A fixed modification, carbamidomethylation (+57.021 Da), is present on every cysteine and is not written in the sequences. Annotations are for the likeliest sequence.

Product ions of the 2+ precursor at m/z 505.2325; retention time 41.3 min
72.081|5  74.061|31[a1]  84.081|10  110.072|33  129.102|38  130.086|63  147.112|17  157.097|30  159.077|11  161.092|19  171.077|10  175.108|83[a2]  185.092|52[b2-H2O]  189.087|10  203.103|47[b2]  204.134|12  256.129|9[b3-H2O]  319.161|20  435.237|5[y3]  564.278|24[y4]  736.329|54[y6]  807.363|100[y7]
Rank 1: TTAGDEYPR (0.99)
Elemental formula: C42H64N12O17
Monoisotopic mass: 1008.4512 Da
Error: -0.8 ppm
Bonds covered: 4 of 8

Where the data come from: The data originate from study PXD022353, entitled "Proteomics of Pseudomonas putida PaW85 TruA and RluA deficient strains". The sample originates from Pseudomonas putida KT2440. Recorded for this sample: strain: PaW85 (KT2440 isogenic); material: whole cells; genotype: truA deletion; medium: M9 glucose + casamino acids; time: mid-log phase. Protease used: trypsin. Mass spectrometer used: LTQ Orbitrap XL.